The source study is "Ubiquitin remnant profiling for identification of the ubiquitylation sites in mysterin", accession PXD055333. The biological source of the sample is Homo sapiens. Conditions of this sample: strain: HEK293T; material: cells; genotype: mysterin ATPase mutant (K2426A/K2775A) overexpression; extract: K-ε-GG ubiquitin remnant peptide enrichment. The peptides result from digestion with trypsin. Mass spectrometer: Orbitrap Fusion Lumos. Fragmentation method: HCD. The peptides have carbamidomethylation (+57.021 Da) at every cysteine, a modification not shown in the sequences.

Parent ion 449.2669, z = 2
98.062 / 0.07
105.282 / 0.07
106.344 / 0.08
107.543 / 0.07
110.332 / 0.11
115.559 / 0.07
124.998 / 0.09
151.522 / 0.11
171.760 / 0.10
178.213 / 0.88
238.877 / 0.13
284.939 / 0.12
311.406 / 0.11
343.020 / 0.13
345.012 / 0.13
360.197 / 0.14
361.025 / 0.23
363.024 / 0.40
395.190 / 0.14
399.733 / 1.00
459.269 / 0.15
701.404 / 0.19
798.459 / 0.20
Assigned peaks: 360.20 = y3, 459.27 = y4, 701.40 = y5, 798.46 = y6, 399.73 = y6(2+)
Possible peptides:
  VPK[GG]VGQR (near certain, 99%)
PTMs: a diglycine remnant of ubiquitin on K3; Monoisotopic mass: 896.5192 Da; Precursor mass error: +0.1 ppm; Backbone bonds with an ion: 4 of 6; Protein's organism: Homo sapiens; Neutral mass: 896.519 Da; Order not shown by the fragments: G5-R7